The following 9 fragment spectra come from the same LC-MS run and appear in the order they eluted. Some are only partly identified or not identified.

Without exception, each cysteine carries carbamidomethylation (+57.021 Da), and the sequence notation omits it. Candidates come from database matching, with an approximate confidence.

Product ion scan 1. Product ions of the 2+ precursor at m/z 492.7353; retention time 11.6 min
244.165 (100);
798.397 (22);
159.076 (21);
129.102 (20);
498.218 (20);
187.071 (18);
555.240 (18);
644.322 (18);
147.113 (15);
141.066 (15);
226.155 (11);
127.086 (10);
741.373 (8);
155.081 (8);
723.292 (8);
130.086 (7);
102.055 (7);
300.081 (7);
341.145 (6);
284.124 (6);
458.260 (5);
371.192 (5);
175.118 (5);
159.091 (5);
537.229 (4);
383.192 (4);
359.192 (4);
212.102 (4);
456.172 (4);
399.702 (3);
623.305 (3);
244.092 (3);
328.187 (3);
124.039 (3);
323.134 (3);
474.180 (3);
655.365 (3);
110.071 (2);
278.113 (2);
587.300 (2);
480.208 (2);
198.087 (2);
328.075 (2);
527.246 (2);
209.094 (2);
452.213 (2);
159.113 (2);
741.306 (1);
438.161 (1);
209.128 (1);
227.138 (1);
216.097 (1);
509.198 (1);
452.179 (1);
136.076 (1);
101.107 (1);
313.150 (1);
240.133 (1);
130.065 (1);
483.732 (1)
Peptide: GQ(deam)GPGEVDPK [confident, 98%]
Modified residues: deamidation on Q2 | Chemical formula: C41H65N11O17 | Theoretical neutral mass: 983.4560 Da | Precursor error: +0.1 ppm | Source protein: NADH dehydrogenase [ubiquinone] 1 beta subcomplex subunit 7 (NDUFB7, P17568) | Location: 125-134
Fragment matches: 101.107 -> imm(K), 102.055 -> imm(E), 127.086 -> internal GP-CO, 129.102 -> y1-H2O, 130.086 -> y1-NH3, 147.113 -> y1, 155.081 -> internal GP, 159.076 -> a2, 187.071 -> b2, 212.102 -> internal GPG, 216.097 -> a3, 226.155 -> y2-H2O, 227.138 -> y2-NH3, 244.092 -> b3, 244.165 -> y2, 284.124 -> internal Q(deam)GP, 313.150 -> a4, 323.134 -> b4-H2O, 341.145 -> b4, 359.192 -> y3, 371.192 -> y7²⁺, 383.192 -> internal PGEV, 399.702 -> y8²⁺, 458.260 -> y4, 483.732 -> precursor-H2O²⁺, 498.218 -> internal PGEVD, 509.198 -> b6-H2O, 587.300 -> y5, 644.322 -> y6, 723.292 -> b8-H2O, 741.306 -> b8, 741.373 -> y7, 798.397 -> y8

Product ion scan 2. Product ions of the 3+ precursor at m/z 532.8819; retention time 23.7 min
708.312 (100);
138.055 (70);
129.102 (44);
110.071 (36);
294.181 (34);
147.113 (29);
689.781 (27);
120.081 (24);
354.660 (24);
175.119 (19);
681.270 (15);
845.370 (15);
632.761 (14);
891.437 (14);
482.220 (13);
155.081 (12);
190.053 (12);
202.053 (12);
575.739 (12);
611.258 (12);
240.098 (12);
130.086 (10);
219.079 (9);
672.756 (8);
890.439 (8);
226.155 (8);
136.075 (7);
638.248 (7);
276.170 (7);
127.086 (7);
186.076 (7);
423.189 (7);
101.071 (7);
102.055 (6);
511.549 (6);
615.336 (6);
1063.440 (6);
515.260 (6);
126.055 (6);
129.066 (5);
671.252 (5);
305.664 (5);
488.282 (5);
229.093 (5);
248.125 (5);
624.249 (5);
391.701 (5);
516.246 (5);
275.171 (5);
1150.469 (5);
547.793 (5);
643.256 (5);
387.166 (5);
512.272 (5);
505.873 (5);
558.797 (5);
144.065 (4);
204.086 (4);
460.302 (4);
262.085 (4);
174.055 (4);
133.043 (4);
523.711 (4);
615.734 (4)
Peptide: AM(ox)NNSW(diox)HPECFR [fairly confident, 90%]
Modified residues: oxidation on M2 and dioxidation on W6 | Chemical formula: C66H93N21O22S2 | Theoretical neutral mass: 1595.6245 Da | Precursor error: -0.4 ppm
Fragment matches: 102.055 -> imm(E), 110.071 -> imm(H), 120.081 -> imm(F), 133.043 -> imm(C(cam)), 155.081 -> b2-CH4SO, 175.119 -> y1, 219.079 -> b2, 229.093 -> internal NN, 262.085 -> internal M(ox)N, 354.660 -> y5²⁺, 423.189 -> y6²⁺, 482.220 -> y3, 511.549 -> precursor-CH4SO³⁺, 523.711 -> y7-NH3²⁺, 575.739 -> y8²⁺, 611.258 -> y4, 624.249 -> y9-NH3²⁺, 632.761 -> y9²⁺, 681.270 -> y10-NH3²⁺, 689.781 -> y10²⁺, 708.312 -> y5, 845.370 -> y6, 1063.440 -> y7, 1150.469 -> y8

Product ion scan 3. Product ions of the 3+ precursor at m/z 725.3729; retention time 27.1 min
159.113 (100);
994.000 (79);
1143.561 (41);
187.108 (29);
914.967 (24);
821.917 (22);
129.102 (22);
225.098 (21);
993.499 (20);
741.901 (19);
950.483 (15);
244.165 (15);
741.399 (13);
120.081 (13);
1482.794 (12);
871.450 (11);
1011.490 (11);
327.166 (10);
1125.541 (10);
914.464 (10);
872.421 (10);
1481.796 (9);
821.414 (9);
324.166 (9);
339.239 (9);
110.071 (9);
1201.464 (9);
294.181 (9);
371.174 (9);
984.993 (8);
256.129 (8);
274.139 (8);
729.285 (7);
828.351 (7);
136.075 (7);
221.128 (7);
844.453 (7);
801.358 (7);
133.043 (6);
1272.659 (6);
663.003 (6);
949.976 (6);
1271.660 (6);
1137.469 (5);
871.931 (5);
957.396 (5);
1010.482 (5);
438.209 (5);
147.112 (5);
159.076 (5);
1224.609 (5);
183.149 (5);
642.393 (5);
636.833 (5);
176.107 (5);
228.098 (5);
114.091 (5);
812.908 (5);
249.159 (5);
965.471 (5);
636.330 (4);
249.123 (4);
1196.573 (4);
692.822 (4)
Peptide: SVSASVCPIKPSDSDRIEPK with an M+2 precursor [confident, 99%]
Modified residues: only the fixed ones | Chemical formula: C91H154N26O33S | Theoretical neutral mass: 2171.0892 Da | Source protein: Regulatory solute carrier protein family 1 member 1 (RSC1A1, Q92681) | Location: 32-51
Fragment matches: 129.102 -> y1-H2O, 133.043 -> imm(C(cam)), 147.112 -> y1, 159.076 -> internal SA, 159.113 -> a2, 187.108 -> b2, 244.165 -> y2, 256.129 -> b3-H2O, 274.139 -> b3, 327.166 -> b4-H2O, 339.239 -> internal PIK, 371.174 -> internal CPI, 636.330 -> y11²⁺, 636.833 -> y11²⁺ M+1, 642.393 -> y5, 741.399 -> y13²⁺, 741.901 -> y13²⁺ M+1, 812.908 -> y14-NH3²⁺, 821.414 -> y14²⁺, 821.917 -> y14²⁺ M+1, 844.453 -> y7, 914.464 -> y16²⁺, 914.967 -> y16²⁺ M+1, 949.976 -> y17²⁺, 950.483 -> y17²⁺ M+1, 984.993 -> y18-NH3²⁺, 993.499 -> y18²⁺, 994.000 -> y18²⁺ M+1, 1125.541 -> y10-H2O, 1143.561 -> y10, 1271.660 -> y11, 1272.659 -> y11 M+1, 1481.796 -> y13, 1482.794 -> y13 M+1

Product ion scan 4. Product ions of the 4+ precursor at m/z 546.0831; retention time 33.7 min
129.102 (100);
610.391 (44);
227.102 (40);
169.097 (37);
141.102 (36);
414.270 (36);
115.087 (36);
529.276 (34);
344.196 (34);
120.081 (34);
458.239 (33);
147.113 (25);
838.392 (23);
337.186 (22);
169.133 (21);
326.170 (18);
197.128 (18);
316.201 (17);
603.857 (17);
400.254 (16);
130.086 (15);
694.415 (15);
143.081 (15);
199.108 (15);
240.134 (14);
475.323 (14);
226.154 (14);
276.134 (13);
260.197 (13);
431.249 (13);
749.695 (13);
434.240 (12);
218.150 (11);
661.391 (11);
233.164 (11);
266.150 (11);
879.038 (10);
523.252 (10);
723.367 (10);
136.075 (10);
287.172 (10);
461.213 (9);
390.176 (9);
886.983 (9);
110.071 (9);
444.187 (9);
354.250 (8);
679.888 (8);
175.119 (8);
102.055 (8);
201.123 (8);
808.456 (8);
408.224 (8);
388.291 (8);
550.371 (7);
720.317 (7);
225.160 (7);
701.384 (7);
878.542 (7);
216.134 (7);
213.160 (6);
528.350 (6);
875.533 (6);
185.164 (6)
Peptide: VPEVPKKPVPEEKIPVPVAK with an M+1 precursor [confident, 99%]
Modified residues: none | Chemical formula: C103H174N24O27 | Theoretical neutral mass: 2179.2980 Da | Source protein: Titin (TTN, Q8WZ42) | Location: 10271-10290
Fragment matches: 102.055 -> imm(E), 129.102 -> y1-H2O, 130.086 -> y1-NH3, 147.113 -> y1, 169.133 -> a2, 197.128 -> b2, 201.123 -> y2-NH3, 218.150 -> y2, 326.170 -> b3, 354.250 -> internal PKK, 414.270 -> y4, 550.371 -> internal PKKPV, 603.857 -> y11²⁺, 610.391 -> y6, 694.415 -> y19³⁺, 875.533 -> b8, 878.542 -> y16²⁺, 879.038 -> y16²⁺ M+1

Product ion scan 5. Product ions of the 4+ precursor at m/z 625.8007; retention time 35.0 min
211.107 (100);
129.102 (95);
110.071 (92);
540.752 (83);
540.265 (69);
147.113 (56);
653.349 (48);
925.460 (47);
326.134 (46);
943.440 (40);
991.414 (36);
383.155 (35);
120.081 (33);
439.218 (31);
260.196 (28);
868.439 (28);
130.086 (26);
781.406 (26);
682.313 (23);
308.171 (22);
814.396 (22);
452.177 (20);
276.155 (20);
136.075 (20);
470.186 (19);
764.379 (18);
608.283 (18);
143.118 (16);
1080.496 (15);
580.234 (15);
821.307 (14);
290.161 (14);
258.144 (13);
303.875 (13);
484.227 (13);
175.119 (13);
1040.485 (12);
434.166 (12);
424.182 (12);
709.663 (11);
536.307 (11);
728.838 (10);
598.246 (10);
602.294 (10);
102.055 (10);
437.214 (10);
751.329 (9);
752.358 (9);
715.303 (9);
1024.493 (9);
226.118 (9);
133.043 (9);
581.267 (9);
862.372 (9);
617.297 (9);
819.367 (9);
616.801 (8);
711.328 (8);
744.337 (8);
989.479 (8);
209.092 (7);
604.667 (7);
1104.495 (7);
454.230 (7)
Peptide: DKKVELFHYQ(deam)DGAFHTEYNR with an M+2 precursor [leaning, 65%]
Fragment matches: 102.055 -> imm(E), 110.071 -> imm(H), 120.081 -> imm(F), 136.075 -> imm(Y), 175.119 -> y1, 226.118 -> b2-H2O, 581.267 -> y4, 682.313 -> y5, 709.663 -> y17³⁺, 751.329 -> y12²⁺, 752.358 -> y18³⁺, 819.367 -> y6

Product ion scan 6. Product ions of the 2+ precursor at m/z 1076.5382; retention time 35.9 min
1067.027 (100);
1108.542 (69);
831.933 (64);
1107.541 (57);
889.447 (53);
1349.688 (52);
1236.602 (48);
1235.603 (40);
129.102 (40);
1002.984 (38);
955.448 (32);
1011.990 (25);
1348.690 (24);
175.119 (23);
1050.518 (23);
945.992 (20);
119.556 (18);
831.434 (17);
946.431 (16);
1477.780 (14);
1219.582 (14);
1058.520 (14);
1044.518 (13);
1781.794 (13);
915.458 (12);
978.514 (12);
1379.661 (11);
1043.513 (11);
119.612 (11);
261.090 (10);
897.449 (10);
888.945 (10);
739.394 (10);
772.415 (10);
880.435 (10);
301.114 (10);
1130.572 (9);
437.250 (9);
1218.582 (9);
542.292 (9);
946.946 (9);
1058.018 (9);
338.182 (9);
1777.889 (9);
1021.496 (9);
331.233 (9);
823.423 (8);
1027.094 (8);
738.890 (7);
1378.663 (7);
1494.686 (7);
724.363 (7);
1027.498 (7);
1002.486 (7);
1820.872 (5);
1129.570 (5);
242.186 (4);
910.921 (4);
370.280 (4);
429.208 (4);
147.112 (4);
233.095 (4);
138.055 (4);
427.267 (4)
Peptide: EMLN(deam)GQKLQGPQTSAEVYR with an M+2 precursor [fairly confident, 90%]
Modified residues: deamidation on N4 | Chemical formula: C91H148N26O32S | Theoretical neutral mass: 2149.0474 Da | Source protein: Glycerol-3-phosphate dehydrogenase 1-like protein (GPD1L, Q8N335) | Location: 292-310
Fragment matches: 175.119 -> y1, 233.095 -> a2, 261.090 -> b2, 301.114 -> internal N(deam)GQ, 338.182 -> y2, 427.267 -> internal GQKL, 429.208 -> internal N(deam)GQK, 437.250 -> y3, 724.363 -> y6, 738.890 -> y13²⁺, 739.394 -> y13²⁺ M+1, 831.434 -> y15²⁺, 831.933 -> y15²⁺ M+1, 880.435 -> y16-NH3²⁺, 888.945 -> y16²⁺, 889.447 -> y16²⁺ M+1, 897.449 -> b8-H2O, 915.458 -> b8, 1002.486 -> y18-NH3²⁺, 1002.984 -> y18-NH3²⁺ M+1, 1043.513 -> b9, 1044.518 -> b9 M+1, 1050.518 -> y9, 1107.541 -> y10, 1108.542 -> y10 M+1, 1218.582 -> y11-NH3, 1219.582 -> y11-NH3 M+1, 1235.603 -> y11, 1236.602 -> y11 M+1, 1348.690 -> y12, 1349.688 -> y12 M+1

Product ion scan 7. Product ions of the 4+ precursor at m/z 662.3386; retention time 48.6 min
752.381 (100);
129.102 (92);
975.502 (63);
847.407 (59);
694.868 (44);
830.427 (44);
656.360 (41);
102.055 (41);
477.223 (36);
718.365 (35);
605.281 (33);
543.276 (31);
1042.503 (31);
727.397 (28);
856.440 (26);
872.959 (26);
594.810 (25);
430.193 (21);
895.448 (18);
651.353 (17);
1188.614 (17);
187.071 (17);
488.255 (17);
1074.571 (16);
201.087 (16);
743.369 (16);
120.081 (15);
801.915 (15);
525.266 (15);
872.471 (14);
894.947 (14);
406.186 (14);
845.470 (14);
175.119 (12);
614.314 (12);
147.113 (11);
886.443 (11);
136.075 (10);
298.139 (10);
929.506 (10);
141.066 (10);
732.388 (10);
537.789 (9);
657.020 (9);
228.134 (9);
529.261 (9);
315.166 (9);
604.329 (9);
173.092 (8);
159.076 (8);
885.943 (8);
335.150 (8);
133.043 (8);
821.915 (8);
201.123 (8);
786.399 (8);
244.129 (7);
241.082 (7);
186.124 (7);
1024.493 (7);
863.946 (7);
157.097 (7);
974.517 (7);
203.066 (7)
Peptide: ADDKLIAEEGVDSLNVKELQAACR with an M+2 precursor [confident, 99%]
Modified residues: only the fixed ones | Chemical formula: C110H186N32O41S | Theoretical neutral mass: 2643.3174 Da | Source protein: Mitochondrial proton/calcium exchanger protein (LETM1, O95202) | Location: 357-380
Fragment matches: 102.055 -> imm(E), 129.102 -> internal GV-CO, 133.043 -> imm(C(cam)), 157.097 -> internal GV, 159.076 -> a2, 173.092 -> internal AE-CO, 175.119 -> y1, 187.071 -> b2, 201.087 -> internal AE, 201.123 -> internal SL, 203.066 -> internal DS, 228.134 -> internal LN, 244.129 -> internal DK, 315.166 -> internal SLN, 335.150 -> y2, 406.186 -> y3, 430.193 -> b4, 477.223 -> y4, 488.255 -> y8²⁺, 525.266 -> b5-H2O, 537.789 -> y9²⁺, 543.276 -> b5, 594.810 -> y10²⁺, 605.281 -> y5, 651.353 -> y11²⁺, 656.360 -> b6, 694.868 -> y12²⁺, 718.365 -> y6, 727.397 -> b7, 752.381 -> y13²⁺, 801.915 -> y14²⁺, 821.915 -> y15-NH3²⁺, 830.427 -> y15²⁺, 847.407 -> y7, 856.440 -> b8, 885.943 -> y16-H2O²⁺, 886.443 -> y16-NH3²⁺, 894.947 -> y16²⁺, 895.448 -> y16²⁺ M+1, 975.502 -> y8, 1024.493 -> b10-H2O, 1042.503 -> b10, 1074.571 -> y9, 1188.614 -> y10

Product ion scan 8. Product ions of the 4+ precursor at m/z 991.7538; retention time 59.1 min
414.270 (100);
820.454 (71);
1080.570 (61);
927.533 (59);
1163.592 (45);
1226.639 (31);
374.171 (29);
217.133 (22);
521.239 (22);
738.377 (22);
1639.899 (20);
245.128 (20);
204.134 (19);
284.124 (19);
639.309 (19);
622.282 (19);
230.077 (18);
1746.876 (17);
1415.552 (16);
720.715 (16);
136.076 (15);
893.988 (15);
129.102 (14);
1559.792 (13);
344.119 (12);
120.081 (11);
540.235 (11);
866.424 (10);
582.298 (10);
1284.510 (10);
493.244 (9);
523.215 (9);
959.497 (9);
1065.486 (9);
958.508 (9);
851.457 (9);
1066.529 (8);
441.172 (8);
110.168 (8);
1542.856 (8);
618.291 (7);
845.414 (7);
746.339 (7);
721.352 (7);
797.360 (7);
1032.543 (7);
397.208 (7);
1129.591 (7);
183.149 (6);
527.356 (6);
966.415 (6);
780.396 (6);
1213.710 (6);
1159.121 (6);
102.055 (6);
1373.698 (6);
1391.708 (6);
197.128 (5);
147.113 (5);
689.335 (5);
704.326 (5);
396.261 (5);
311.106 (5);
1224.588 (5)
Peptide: DNNPVVVLENELM(ox)YGVPFEFPPEAQSKDFLIPIGK with an M+2 precursor [leaning, 70%] / DNNPVVVLEN(deam)ELM(ox)YGVPFEFPPEAQSKDFLIPIGK with an M+1 precursor [doubtful, 20%]
The 1 Da shift has two readings: isotope or deamidation.
Source protein: Pyruvate dehydrogenase E1 component subunit beta, mitochondrial (PDHB, P11177) | Location: 193-227
Fragment matches (best match): 102.055 -> imm(E), 120.081 -> imm(F), 129.102 -> y1-H2O, 136.076 -> imm(Y), 147.113 -> y1, 197.128 -> internal PV, 204.134 -> y2, 217.133 -> internal PF-CO, 230.077 -> b2, 245.128 -> internal PF, 311.106 -> internal M(ox)Y, 344.119 -> b3, 374.171 -> internal PFE, 396.261 -> y4-H2O, 414.270 -> y4, 441.172 -> b4, 521.239 -> internal PFEF, 523.215 -> b5-NH3, 527.356 -> y5, 540.235 -> b5, 618.291 -> internal PFEFP, 622.282 -> b6-NH3, 639.309 -> b6, 720.715 -> y19³⁺, 721.352 -> b7-NH3, 738.377 -> b7, 820.454 -> y15²⁺, 851.457 -> b8, 893.988 -> y16²⁺, 958.508 -> y17²⁺, 1080.570 -> y19²⁺, 1542.856 -> y14, 1639.899 -> y15

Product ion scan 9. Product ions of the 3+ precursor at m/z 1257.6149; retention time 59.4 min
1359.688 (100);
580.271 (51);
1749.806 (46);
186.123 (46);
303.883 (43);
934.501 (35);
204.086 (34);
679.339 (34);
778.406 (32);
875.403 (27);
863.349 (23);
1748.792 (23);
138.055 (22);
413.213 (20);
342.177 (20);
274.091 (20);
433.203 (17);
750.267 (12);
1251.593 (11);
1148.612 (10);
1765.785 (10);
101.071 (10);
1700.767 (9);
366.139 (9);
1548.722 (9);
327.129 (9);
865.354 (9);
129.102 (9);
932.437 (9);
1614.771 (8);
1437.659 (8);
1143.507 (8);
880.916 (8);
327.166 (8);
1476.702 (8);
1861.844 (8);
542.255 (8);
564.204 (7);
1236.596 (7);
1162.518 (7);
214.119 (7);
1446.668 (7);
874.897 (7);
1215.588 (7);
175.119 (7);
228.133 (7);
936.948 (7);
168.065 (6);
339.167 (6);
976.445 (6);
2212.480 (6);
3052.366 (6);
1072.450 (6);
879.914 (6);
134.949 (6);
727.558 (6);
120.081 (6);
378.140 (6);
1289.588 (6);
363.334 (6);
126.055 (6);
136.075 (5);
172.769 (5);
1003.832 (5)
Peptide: NVQAEEM(ox)VEFSSGLKGMSLNLEPDNVGVVVFGNDK with an M+2 precursor [tentative, 50%] / NVQAEEMVEFSSGLKGM(ox)SLNLEPDNVGVVVFGNDK with an M+2 precursor [doubtful, 30%]
The doubt is over which residue is modified.
Source protein: ATP synthase F(1) complex subunit alpha, mitochondrial (ATP5F1A, P25705) | Location: 89-123
Fragment matches (best match): 101.071 -> imm(Q), 120.081 -> imm(F), 129.102 -> y1-H2O, 186.123 -> a2, 214.119 -> b2, 228.133 -> internal VQ, 327.129 -> internal PDN, 342.177 -> b3, 413.213 -> b4, 433.203 -> y4, 542.255 -> b5, 580.271 -> y5, 679.339 -> y6, 778.406 -> y7, 934.501 -> y9, 1359.688 -> y13, 1437.659 -> b27-H2O²⁺, 1446.668 -> b27²⁺

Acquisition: Sample origin: Homo sapiens. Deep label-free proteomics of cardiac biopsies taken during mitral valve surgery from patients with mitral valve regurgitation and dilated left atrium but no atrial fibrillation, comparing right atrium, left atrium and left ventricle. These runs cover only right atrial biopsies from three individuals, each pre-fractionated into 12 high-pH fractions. Tissue homogenized, TCA precipitated, reduced/alkylated, Lys-C/trypsin in-solution digest, C18 SepPak desalting, high-pH reversed-phase prefractionation into 12 fractions; nano-LC C18 1 h gradient, Q Exactive HF, positive ESI, data-dependent Top12 HCD. Conditions of this sample: material: right atrium biopsy; clinical group: mitral valve regurgitation; fraction: 4. Proteolysis was carried out with trypsin. Note that fragmentation was by HCD.